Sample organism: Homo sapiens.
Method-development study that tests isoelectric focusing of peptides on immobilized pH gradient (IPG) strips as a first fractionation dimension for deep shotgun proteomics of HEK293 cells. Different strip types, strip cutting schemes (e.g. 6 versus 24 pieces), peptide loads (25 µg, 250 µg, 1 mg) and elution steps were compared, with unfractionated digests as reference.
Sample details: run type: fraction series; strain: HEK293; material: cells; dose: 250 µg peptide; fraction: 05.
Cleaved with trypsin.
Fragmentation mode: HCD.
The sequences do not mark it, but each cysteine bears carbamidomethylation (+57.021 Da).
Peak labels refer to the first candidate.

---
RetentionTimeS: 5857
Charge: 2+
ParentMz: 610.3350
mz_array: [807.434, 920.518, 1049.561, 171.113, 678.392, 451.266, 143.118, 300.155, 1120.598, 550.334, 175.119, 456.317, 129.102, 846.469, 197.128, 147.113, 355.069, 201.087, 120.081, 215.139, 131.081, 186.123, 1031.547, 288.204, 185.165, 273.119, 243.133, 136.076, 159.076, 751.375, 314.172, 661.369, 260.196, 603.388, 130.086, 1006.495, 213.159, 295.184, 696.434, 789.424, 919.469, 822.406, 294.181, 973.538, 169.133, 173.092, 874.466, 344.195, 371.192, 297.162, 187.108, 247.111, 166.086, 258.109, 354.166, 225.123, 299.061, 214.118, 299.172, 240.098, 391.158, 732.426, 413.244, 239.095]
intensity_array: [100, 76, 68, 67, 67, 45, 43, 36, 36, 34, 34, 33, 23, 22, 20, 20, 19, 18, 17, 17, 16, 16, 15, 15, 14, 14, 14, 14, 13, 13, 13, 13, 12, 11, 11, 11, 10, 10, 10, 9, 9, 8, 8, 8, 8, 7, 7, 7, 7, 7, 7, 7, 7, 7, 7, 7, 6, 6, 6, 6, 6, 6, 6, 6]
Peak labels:
  175.119 y1
  288.204 y2
  451.266 y3
  550.334 y4
  678.392 y5
  807.434 y6
  920.518 y7
  1049.561 y8
  1120.598 y9
  171.113 b2
  300.155 b3
  661.369 y5-NH3
  789.424 y6-H2O
  1031.547 y8-H2O
  143.118 a2
  173.092 int(AQ[Deamidated]-CO)
  201.087 int(AQ[Deamidated])
  215.139 int(Q[Deamidated]L-CO)
  240.098 int(EQ-H2O)
  243.133 int(Q[Deamidated]L)
  258.109 int(EQ)
  314.172 int(AQ[Deamidated]L)
  371.192 int(LEQ)
  136.076 immonium Y
Match: VAQ[Deamidated]LEQVYIR - very high
Modifications: deamidation on Q3 | Chemical formula: C55H90N14O17 | Calculated monoisotopic mass: 1218.6608 Da | Share of listed intensity explained: 63% | Protein match: Small nuclear ribonucleoprotein Sm D3 (SNRPD3, P62318) | Protein positions: 55-64 | Organism: Homo sapiens | Observed mass: 1218.655 Da